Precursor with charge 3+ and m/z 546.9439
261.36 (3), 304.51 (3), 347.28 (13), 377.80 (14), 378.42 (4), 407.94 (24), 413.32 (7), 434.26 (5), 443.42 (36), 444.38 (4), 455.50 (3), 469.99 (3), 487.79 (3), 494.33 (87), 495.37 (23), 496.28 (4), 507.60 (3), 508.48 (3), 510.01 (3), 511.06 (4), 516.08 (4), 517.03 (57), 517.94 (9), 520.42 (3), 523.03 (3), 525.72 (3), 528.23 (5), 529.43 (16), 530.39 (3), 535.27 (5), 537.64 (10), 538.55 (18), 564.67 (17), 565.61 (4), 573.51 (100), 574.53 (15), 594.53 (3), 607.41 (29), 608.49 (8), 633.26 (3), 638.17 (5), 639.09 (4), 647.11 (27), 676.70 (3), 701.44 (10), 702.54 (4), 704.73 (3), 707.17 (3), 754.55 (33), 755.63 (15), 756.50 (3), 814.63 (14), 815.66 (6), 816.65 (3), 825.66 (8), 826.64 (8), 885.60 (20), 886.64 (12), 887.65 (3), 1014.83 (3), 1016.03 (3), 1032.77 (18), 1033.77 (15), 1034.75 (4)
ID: QSVEADAIAFLFDGR, very high, 99%
Modifications: none
Formula: C73H111N19O24
Error: +3.0 ppm
Matched intensity: 76%
Cleavages seen: 6 of 14
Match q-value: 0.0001
Source protein: Small ubiquitin-related modifier (SELMODRAFT_171605, D8RHW1)
Position in protein: 58-72
Stretches of unproven order: Q1-A7, D13-R15
Fragment annotation:
mz,ion
573.51,b11++
494.33,y4+
517.03,b10++
443.42,b9++
754.55,y6+
607.41,y5+
647.11,b12++
407.94,b8++
495.37,y4+ isotope
885.60,b9+
1032.77,b10+
564.67,b11-H2O++
755.63,y6+ isotope
1033.77,b10+ isotope
377.80,y6++
814.63,b8+
347.28,y3+
886.64,b9+ isotope
701.44,b7+
825.66,y7+
608.49,y5+ isotope
413.32,y7++
815.66,b8+ isotope
702.54,b7+ isotope
469.99,y8++

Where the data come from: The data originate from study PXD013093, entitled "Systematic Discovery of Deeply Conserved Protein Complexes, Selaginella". Organism of origin: Selaginella moellendorffii. Digestion was done with trypsin. Source instrument: Orbitrap Fusion Lumos. Expect fragment mass errors of up to 0.5 m/z.